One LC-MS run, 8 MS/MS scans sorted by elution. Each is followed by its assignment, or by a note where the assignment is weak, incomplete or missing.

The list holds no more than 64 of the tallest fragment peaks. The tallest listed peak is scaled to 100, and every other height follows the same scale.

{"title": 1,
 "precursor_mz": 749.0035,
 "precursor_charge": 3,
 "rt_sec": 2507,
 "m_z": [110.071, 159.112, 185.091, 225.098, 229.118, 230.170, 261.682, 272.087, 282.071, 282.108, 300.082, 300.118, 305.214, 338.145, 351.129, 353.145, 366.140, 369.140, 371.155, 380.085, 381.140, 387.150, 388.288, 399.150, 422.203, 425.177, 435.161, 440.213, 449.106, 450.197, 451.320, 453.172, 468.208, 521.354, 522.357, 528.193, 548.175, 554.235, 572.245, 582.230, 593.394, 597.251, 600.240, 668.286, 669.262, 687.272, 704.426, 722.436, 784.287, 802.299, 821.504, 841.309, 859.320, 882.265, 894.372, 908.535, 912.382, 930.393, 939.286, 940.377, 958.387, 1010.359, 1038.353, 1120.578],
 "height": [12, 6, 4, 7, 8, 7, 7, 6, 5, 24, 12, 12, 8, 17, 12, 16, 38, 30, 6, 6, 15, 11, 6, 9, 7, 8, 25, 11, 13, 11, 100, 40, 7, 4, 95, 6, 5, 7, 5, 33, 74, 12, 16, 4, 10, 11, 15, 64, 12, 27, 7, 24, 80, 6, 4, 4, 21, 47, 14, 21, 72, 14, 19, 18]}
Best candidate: [Acetyl]-ADHSFSDGVPS[Phospho]DSVEAAK[TMTpro]
Chance of being right: 90%
Other contenders: [Acetyl]-ADHSFSDGVPSDS[Phospho]VEAAK[TMTpro] (prob. 5%)
Same sequence; the site is what is uncertain.
Backbone bonds with an ion: 13 of 17
Protein: Nucleosome assembly protein 1-like 4 (NAP1L4, Q99733)
Protein's organism: Homo sapiens
Neutral mass: 2243.989 Da
Order not shown by the fragments: A1-H3, P10-D12
Fragment matches under the best match: 451.32 y1 | 522.36 y2 | 859.32 b8 | 593.39 y3 | 958.39 b9 | 722.44 y4 | 930.39 a9 | 453.17 b4 | 366.14 b3 | 582.23 b5-H2O | 802.30 b7 | 435.16 b4-H2O | 841.31 b8-H2O | 940.38 b9-H2O | 338.15 a3 | 600.24 b5 | 704.43 y4-H2O | 784.29 b7-H2O | 110.07 Imm-H | 687.27 b6 | 669.26 b6-H2O | 425.18 a4 | 229.12 int. VE | 305.21 intact tag | 225.10 int. HS | 261.68 y2²⁺ | 821.50 y5 | 380.09 int. PS[Phospho]D | 572.25 a5 | 908.54 y6

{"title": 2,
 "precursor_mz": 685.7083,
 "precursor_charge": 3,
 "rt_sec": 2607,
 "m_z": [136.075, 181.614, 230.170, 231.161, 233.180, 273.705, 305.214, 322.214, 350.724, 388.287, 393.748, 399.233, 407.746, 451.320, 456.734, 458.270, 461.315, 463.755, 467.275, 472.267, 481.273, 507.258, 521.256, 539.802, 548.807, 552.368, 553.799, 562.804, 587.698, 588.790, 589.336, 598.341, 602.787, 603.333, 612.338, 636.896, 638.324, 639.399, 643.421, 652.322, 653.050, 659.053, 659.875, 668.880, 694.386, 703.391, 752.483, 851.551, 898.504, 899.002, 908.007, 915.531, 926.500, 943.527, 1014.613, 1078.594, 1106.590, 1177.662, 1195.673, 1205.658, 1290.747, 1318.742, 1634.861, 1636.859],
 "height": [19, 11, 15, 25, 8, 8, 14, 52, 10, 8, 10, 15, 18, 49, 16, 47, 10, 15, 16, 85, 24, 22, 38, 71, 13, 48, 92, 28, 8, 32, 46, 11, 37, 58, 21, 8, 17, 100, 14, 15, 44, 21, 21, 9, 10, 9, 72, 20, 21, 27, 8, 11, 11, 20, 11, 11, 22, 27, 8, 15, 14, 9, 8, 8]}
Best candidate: [TMTpro]-RLS[Phospho]GNEYVLSTK[TMTpro]
Chance of being right: 99%
Backbone bonds with an ion: 8 of 11
Protein: High affinity cAMP-specific and IBMX-insensitive 3',5'-cyclic phosphodiesterase 8A (PDE8A, O60658)
Protein's organism: Homo sapiens
Neutral mass: 2054.103 Da
Order not shown by the fragments: L2-N5
Fragment matches: 639.40 y3 | 553.80 b7-H3PO4²⁺ | 472.27 b6-H3PO4²⁺ | 752.48 y4 | 603.33 b8-H3PO4²⁺ | 322.21 b3-H3PO4²⁺ | 451.32 y1 | 552.37 y2 | 653.05 prec-H3PO4³⁺ | 521.26 b6²⁺ | 602.79 b7²⁺ | 231.16 b1²⁺ | 1106.59 b7-H3PO4 | 659.88 b9-H3PO4²⁺ | 851.55 y5 | 943.53 b6-H3PO4 | 136.08 Imm-Y | 407.75 b5-H3PO4²⁺ | 456.73 b5²⁺ | 652.32 b8²⁺ | 1205.66 b8-H3PO4 | 643.42 b3-H3PO4 | 305.21 intact tag | 1014.61 y6 | 461.32 b1 | 350.72 b4-H3PO4²⁺ | 1318.74 b9-H3PO4 | 703.39 b10-H3PO4²⁺

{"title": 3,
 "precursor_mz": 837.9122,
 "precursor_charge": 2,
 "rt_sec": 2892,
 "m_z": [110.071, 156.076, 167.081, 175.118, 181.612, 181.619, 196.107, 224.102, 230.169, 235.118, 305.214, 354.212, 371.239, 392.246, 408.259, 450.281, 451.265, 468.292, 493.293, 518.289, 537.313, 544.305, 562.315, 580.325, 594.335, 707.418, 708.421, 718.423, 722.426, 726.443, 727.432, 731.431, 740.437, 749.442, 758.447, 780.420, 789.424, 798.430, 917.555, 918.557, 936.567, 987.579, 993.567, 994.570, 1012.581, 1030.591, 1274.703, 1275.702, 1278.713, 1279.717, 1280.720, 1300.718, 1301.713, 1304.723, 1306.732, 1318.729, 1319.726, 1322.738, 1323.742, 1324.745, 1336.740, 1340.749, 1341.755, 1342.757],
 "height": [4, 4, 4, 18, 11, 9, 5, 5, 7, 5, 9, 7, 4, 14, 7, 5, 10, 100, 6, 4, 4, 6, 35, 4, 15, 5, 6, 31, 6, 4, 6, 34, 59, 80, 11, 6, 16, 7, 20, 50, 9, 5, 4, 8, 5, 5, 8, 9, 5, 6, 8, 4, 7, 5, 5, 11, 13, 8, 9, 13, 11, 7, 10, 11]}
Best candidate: [TMTpro]-STS[Phospho]PIIGS[Phospho]PPVR
Chance of being right: 99%
Backbone bonds with an ion: 5 of 11
Protein: Protein PAT1 homolog 1 (PATL1, Q86TB9)
Protein's organism: Homo sapiens
Neutral mass: 1673.810 Da
Order not shown by the fragments: S3-S8, P10-V11
Fragment matches: 468.29 y4 | 562.32 b3-H3PO4 | 917.56 y9-H3PO4 | 175.12 y1 | 594.34 y6-H3PO4 | 392.25 b1 | 451.27 y4-NH3 | 305.21 intact tag | 354.21 y3-NH3 | 493.29 b2 | 707.42 y7-H3PO4 | 450.28 y4-H2O | 537.31 y5-H3PO4 | 371.24 y3

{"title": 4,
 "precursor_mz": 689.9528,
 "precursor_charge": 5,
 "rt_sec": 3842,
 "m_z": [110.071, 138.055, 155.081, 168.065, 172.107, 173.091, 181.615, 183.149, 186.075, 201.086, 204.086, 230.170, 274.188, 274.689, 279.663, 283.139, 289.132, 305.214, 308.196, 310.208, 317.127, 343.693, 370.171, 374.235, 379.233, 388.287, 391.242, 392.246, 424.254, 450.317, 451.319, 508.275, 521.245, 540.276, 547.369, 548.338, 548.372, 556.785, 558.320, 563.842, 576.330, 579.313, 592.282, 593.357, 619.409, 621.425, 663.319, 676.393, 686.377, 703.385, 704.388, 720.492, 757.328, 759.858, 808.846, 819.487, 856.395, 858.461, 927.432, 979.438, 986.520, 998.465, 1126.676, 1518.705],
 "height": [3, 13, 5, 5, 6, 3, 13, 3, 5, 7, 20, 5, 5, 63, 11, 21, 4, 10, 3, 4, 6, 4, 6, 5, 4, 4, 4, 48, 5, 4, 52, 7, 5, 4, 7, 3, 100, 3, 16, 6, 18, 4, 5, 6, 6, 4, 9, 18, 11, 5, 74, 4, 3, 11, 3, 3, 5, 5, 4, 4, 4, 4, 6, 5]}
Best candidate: [TMTpro]-SPSQPGQS[Phospho]GLC[Carbamidomethyl]GVAAAATGHTPPLAEAPK[TMTpro]
Chance of being right: 75%
Other contenders: [TMTpro]-SPSQPGQSGLC[Carbamidomethyl]GVAAAATGHT[Phospho]PPLAEAPK[TMTpro] (prob. 10%)
Same sequence; the site is what is uncertain.
Protein: Protein WWC2 (WWC2, Q6AWC2)
Protein's organism: Homo sapiens
Neutral mass: 3444.728 Da
Fragment matches under the best match: 548.37 y2 | 704.39 b4 | 274.69 y2²⁺ | 451.32 y1 | 392.25 b1 | 283.14 int. QPG | 576.33 b3 | 676.39 a4 | 558.32 b3-H2O | 686.38 b4-H2O | 305.21 intact tag | 508.28 int. PPLAE | 201.09 int. AE | 1126.68 y8 | 619.41 y3 | 563.84 y8²⁺ | 370.17 int. SQPG | 317.13 int. C[Carbamidomethyl]GV | 858.46 b6 | 155.08 int. PG | 310.21 y3²⁺ | 986.52 b7 | 579.31 int. PPLAEA | 379.23 int. PPLA | 819.49 y5 | 110.07 Imm-H | 548.34 a3 | 173.09 int. AT | 308.20 int. PPL

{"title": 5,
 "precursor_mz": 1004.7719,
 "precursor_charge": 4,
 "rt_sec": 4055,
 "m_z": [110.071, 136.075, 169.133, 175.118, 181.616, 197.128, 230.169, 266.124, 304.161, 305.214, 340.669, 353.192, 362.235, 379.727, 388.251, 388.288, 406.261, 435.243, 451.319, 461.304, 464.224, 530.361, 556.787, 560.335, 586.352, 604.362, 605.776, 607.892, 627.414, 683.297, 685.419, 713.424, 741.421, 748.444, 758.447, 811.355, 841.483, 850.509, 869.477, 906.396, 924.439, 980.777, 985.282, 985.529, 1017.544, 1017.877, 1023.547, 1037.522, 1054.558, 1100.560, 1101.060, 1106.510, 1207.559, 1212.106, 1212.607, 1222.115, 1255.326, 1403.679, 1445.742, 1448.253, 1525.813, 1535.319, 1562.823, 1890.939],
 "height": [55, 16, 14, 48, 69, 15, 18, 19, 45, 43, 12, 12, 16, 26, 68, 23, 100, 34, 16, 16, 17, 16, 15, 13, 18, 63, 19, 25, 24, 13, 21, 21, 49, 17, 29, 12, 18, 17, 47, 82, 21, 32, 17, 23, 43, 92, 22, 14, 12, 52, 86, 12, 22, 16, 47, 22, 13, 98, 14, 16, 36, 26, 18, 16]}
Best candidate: [TMTpro]-TPTHQPPK[TMTpro]PGS[Phospho]PGRPAC[Carbamidomethyl]PLSNLLLQSYEER
Chance of being right: 90%
Backbone bonds with an ion: 12 of 29
Protein: Coiled-coil domain-containing protein 97 (CCDC97, Q96F63)
Protein's organism: Homo sapiens
Neutral mass: 4015.058 Da
Order not shown by the fragments: P2-T3, P6-K8, P9-S11, P12-L22, S26-E28
Fragment matches: 406.26 b1 | 1101.06 y19²⁺ 13C | 604.36 b3 | 110.07 Imm-H | 1100.56 y19²⁺ | 741.42 b4 | 175.12 y1 | 869.48 b5 | 304.16 y2 | 305.21 intact tag | 435.24 b5²⁺ | 627.41 int. PPK[TMTpro] | 924.44 y7 | 713.42 a4 | 841.48 a5 | 586.35 b3-H2O | 748.44 b8²⁺ | 464.22 int. PTHQ | 1212.11 y22-H3PO4²⁺ | 136.08 Imm-Y | 1037.52 y8 | 683.30 y5 | 811.36 y6

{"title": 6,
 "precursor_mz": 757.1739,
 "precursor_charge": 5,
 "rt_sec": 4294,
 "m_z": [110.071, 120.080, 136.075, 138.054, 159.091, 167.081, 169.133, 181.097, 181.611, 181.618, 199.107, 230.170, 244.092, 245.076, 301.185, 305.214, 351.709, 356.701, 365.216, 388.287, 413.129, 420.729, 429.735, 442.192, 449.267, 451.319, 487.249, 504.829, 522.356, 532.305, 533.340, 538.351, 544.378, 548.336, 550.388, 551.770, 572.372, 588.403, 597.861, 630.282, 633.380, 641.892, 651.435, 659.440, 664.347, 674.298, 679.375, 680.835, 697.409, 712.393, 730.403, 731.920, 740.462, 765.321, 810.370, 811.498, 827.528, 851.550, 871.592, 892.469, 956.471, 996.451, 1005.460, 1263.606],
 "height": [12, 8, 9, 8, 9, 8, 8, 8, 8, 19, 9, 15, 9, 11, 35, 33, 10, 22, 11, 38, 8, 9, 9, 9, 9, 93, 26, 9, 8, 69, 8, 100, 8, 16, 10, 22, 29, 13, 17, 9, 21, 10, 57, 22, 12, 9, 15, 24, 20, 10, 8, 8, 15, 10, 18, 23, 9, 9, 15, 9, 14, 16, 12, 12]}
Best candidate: [TMTpro]-SGT[Phospho]PTQDEMMDK[TMTpro]PTSSSVDTM[Oxidation]SLLSK[TMTpro]
Chance of being right: 85%
Backbone bonds with an ion: 7 of 25
Protein: Regulation of nuclear pre-mRNA domain-containing protein 2 (RPRD2, Q5VT52)
Protein's organism: Homo sapiens
Neutral mass: 3780.833 Da
Order not shown by the fragments: S1-G2, P4-K12, P13-M21, S22-L23
Fragment matches: 538.35 y2 | 451.32 y1 | 532.31 b3-H3PO4 | 651.44 y3 | 305.21 intact tag | 810.37 b5-H2O | 996.45 b12-H2O²⁺ | 679.38 int. MDK[TMTpro] | 956.47 b12-H3PO4²⁺ | 1005.46 b12²⁺ | 449.27 b2 | 442.19 int. PTQD | 630.28 b3 | 851.55 y5 | 730.40 b5-H3PO4

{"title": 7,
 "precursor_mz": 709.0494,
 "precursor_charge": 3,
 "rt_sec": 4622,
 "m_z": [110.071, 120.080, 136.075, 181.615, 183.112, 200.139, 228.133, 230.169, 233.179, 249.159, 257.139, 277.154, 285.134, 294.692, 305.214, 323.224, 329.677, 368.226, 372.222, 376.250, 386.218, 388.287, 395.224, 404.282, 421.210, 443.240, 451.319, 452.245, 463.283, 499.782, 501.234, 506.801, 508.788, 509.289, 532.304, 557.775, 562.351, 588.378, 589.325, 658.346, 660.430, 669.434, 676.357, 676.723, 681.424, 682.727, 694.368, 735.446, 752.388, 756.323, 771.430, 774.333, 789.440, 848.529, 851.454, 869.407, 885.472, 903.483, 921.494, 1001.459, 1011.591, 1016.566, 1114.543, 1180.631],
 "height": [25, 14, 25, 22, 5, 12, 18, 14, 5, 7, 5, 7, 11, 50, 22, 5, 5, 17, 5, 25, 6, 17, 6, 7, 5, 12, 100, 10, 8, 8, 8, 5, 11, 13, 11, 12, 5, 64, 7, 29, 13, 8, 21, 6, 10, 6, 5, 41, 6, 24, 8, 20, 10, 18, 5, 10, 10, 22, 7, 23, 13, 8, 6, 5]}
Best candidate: [TMTpro]-ASS[Phospho]GSINIYLFHK[TMTpro]
Chance of being right: 95%
Backbone bonds with an ion: 9 of 12
Protein: Ectoderm-neural cortex protein 1 (ENC1, O14682)
Protein's organism: Homo sapiens
Neutral mass: 2124.126 Da
Order not shown by the fragments: S3-S5, I6-N7
Fragment matches: 451.32 y1 | 588.38 y2 | 294.69 y2²⁺ | 735.45 y3 | 376.25 b1 | 110.07 Imm-H | 136.08 Imm-Y | 756.32 b5-H2O | 1001.46 b7 | 305.21 intact tag | 903.48 b7-H3PO4 | 676.36 b5-H3PO4 | 774.33 b5 | 228.13 int. IN | 848.53 y4 | 368.23 y3²⁺ | 120.08 Imm-F | 1011.59 y5 | 200.14 int. IN-CO | 285.13 int. FH | 532.30 b3-H3PO4 | 789.44 b6-H3PO4 | 869.41 b6-H2O | 1016.57 b8-H3PO4 | 463.28 b2 | 249.16 int. IY-CO | 277.15 int. IY | 589.33 b4-H3PO4 | 1114.54 b8 | 257.14 int. FH-CO

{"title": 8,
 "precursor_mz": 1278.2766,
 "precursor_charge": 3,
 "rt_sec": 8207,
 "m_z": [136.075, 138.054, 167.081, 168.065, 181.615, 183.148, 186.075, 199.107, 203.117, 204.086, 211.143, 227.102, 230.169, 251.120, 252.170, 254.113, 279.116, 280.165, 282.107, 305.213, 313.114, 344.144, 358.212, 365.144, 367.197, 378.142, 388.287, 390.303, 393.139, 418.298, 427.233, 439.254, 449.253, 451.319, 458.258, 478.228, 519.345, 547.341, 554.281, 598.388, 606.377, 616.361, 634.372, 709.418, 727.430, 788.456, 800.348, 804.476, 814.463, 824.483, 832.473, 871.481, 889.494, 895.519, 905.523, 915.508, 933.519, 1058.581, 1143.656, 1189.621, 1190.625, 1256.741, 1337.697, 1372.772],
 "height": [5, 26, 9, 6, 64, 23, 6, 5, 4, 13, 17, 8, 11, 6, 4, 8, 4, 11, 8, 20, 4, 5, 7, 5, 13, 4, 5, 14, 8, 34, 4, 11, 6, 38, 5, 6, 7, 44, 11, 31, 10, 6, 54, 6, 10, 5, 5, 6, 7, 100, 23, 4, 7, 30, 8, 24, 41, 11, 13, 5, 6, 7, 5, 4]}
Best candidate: [TMTpro]-LESPTTPLLDDMDGSQDS[Phospho]PIFMYAPEFK[TMTpro]
Chance of being right: 75%
Other contenders: [TMTpro]-LESPTTPLLDDMDGS[Phospho]QDSPIFMYAPEFK[TMTpro] (prob. 20%)
Same sequence; the site is what is uncertain.
Protein: Thioredoxin-interacting protein (TXNIP, Q9H3M7)
Protein's organism: Homo sapiens
Neutral mass: 3831.808 Da
Fragment matches under the best match: 824.48 y4 | 634.37 b3 | 547.34 b2 | 933.52 b6 | 451.32 y1 | 418.30 b1 | 598.39 y2 | 895.52 y5 | 915.51 b6-H2O | 832.47 b5 | 183.15 int. PL-CO | 305.21 intact tag | 211.14 int. PL | 390.30 a1 | 1143.66 b8 | 1058.58 y6 | 554.28 int. PLLDD | 439.25 y5-H2O²⁺ | 727.43 y3 | 606.38 a3 | 227.10 int. PE | 905.52 a6 | 519.35 a2 | 1256.74 b9 | 814.46 b5-H2O | 358.21 int. PIF | 251.12 int. FM-CO | 1190.63 y7 13C | 804.48 a5 | 616.36 b3-H2O | 709.42 y3-H2O | 199.11 int. PT | 1189.62 y7 | 136.08 Imm-Y | 344.14 int. LDD | 279.12 int. FM | 378.14 int. S[Phospho]PI

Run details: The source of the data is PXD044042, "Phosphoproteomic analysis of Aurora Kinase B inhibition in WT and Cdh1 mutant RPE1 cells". The sample material stems from Homo sapiens. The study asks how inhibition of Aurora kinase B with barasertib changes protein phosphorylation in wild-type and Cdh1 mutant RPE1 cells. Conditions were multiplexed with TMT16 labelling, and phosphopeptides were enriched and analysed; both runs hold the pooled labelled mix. Urea lysis, reduction/alkylation, LysC/trypsin digestion, TMT16 labelling, pooling, Fe-NTA phosphopeptide enrichment, StageTip desalting; hrMS2 on Orbitrap Eclipse (flow-through fractionated by basic reverse phase for RTS-SPS-MS3). The sample: strain: RPE1; material: cells; tmt mix: wild type and Cdh1 mutant, barasertib and untreated. enzyme=trypsin. The mass spectrometer used was Orbitrap Eclipse, with HCD as the fragmentation method.